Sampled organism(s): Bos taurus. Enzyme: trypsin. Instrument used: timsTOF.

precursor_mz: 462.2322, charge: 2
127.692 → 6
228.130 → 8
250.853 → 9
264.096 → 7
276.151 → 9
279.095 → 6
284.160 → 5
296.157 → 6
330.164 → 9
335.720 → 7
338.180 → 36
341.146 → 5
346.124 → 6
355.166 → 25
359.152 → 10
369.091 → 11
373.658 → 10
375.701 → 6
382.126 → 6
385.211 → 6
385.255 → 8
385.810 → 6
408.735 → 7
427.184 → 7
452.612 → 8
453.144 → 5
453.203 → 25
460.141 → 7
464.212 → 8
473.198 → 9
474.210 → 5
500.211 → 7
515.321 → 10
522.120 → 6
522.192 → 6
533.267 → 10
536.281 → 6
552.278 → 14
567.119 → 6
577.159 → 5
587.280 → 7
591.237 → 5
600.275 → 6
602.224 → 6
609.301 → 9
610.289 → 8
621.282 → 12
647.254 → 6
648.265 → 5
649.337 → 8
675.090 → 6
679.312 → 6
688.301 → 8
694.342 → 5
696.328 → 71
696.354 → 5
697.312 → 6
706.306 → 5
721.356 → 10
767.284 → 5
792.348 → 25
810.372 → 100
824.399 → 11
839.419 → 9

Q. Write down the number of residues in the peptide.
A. Length: 8 residues.

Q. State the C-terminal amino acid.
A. R, that is, arginine.

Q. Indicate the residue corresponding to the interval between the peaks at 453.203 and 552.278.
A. Difference 99.075, in line with valine (V) (residue mass 99.068).

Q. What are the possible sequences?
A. LNSGVDYR
Conf.: 99%
Alternatives: none

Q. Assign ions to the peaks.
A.
mz,ion
338.18,y2 +YR
453.20,y3 +D
552.28,y4 +V
609.30,y5 +G
696.33,y6 +S
810.37,y7 +N
228.13,b2 +LN
679.31,y6-NH3
792.35,y7-H2O
355.17,b4-NH3
279.10,internal DY
359.15,internal SGVD

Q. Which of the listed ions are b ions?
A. b2.